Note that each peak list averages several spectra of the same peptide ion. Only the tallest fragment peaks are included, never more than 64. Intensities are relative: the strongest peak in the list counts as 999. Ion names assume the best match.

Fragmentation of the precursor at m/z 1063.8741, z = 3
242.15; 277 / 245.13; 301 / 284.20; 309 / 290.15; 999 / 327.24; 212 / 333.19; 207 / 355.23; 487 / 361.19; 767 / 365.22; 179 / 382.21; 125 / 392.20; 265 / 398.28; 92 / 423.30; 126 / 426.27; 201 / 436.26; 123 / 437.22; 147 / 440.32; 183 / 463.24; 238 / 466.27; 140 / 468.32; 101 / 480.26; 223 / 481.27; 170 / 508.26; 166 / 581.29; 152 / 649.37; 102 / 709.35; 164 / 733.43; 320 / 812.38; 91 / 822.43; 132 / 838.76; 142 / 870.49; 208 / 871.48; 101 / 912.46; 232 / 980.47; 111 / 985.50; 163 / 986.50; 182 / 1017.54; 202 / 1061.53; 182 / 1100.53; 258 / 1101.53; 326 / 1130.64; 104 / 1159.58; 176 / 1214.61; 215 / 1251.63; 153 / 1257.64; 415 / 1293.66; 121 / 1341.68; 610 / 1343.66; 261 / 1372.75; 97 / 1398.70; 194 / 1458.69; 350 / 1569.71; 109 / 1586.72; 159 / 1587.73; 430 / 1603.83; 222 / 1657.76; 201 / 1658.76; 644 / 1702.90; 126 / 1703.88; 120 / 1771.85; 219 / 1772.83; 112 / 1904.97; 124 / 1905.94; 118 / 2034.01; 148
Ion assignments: 290.15 b3, 333.19 a4, 361.19 b4, 365.22 y3, 382.21 int. PVAN, 436.26 int. PAPVA, 437.22 int. AFAF, 463.24 int. FAFP, 480.26 a5, 481.27 int. PVANV, 508.26 b5, 733.43 y7, 870.49 y8, 1017.54 y9, 1130.64 y10, 1159.58 y21(2+), 1341.68 y25(2+), 1372.75 y12, 1603.83 y14, 1702.90 y15, 1703.88 y15+i, 1904.97 y17, 1905.94 y17+i, 2034.01 y18
Proposed peptide: AAFAFPAPVANVESDVGC(pam)LELFHGPTLAFK 99%
Modified residues: propionamide on C18
Molecular formula: C149H221N35O41S
Monoisotopic mass: 3188.6005 Da
Order taken from the database: A1-F3, P6-V9, A10-V12, S14-D15, G17-C18, L19-E20, G24-L27, A28-K30

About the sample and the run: Taxon: Escherichia coli. The experiment used HCD for fragmentation.